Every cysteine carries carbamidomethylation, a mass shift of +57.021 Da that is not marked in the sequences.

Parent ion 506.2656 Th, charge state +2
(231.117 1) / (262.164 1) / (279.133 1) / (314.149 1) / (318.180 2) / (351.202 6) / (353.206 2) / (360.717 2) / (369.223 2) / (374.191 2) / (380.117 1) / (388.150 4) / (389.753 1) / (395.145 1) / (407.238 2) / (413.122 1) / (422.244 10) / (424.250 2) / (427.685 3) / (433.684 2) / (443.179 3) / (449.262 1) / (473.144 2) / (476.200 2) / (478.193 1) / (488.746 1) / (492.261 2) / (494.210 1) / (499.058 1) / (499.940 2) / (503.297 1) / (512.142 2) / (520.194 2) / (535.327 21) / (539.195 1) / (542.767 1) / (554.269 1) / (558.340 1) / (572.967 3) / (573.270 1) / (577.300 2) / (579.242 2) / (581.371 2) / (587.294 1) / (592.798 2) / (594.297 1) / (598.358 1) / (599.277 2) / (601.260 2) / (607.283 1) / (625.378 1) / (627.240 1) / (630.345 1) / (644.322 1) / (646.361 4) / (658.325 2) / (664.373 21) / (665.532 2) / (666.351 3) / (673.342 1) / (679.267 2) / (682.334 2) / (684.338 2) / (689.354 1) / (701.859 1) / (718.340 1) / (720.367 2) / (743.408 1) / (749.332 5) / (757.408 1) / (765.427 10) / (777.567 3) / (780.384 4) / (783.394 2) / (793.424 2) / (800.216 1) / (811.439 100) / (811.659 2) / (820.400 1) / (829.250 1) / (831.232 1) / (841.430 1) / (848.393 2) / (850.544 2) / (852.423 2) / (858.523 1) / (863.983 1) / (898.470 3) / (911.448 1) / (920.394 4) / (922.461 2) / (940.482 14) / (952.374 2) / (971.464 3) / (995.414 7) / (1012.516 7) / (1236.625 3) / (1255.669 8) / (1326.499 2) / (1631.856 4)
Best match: AEFELAGFK
Confidence: 0.99
Formula: C48H70N10O14; Mass error: +9.2 ppm; Bonds covered: 7 of 8; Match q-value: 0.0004; Measured neutral mass: 1010.517 Da; Residues whose order the peaks leave open: F8-K9
Marked peaks: 351.202 -> y3 | 422.244 -> y4 | 535.327 -> y5 | 664.373 -> y6 | 811.439 -> y7 | 940.482 -> y8 | 718.340 -> b7 | 646.361 -> y6-H2O | 793.424 -> y7-H2O | 922.461 -> y8-H2O

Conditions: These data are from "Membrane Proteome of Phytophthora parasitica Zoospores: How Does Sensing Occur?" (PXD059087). The specimen is from Phytophthora nicotianae. Experimental condition: material: zoospore flagella membrane fraction; time: zoospore stage; medium: V8 liquid medium, then 2% water agar for 7 days, zoospores released in water; extract: membrane-enriched (Mem-PER), SDS-PAGE gel band in-gel tryptic digest. The proteins were cleaved with trypsin. Instrument used: timsTOF Pro.